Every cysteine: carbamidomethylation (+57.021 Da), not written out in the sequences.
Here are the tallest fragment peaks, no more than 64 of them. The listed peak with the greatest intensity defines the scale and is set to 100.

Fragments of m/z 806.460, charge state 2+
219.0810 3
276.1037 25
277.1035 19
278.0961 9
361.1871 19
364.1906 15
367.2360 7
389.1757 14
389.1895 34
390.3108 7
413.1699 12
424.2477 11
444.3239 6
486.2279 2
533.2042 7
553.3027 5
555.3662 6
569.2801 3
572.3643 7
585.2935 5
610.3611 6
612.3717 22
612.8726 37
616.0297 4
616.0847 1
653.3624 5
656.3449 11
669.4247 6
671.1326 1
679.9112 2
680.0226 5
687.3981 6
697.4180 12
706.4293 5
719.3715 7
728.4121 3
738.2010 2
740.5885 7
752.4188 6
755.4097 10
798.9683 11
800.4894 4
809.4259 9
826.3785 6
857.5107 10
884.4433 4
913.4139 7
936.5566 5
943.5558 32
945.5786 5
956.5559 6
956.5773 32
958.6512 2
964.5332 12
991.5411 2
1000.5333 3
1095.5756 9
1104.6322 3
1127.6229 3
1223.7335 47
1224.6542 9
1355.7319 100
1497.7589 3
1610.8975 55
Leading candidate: SMGIPAVVGLDQALLK
P(correct): 0.99
Mods: none; Calculated monoisotopic mass: 1610.9066 Da; Bonds covered: 8 of 15; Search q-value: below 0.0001; Protein: Phosphoenolpyruvate-protein phosphotransferase (Amuc_1756, B2UML8); Protein positions: 208-223; Species: Akkermansia muciniphila; Observed mass: 1610.905 Da
Assigned peaks: 1223.7335 -> y12, 389.1895 -> b4, 956.5773 -> y9, 276.1037 -> b3, 612.3717 -> y12(2+), 697.4180 -> y14(2+), 656.3449 -> b7, 755.4097 -> b8, 857.5107 -> y8, 367.2360 -> internal PAVV, 687.3981 -> y6, 444.3239 -> y4, 800.4894 -> y7, 219.0810 -> b2

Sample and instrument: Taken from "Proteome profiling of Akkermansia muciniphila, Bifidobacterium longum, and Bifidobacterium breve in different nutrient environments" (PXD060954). The sample originates from Akkermansia muciniphila ATCC BAA-835. Sample conditions: strain: ATCC BAA-835; treatment: monoculture; medium: BHI base medium; material: cell pellet; time: 24 h. The protein sample was treated with trypsin for digestion. Spectra were acquired on timsTOF Pro.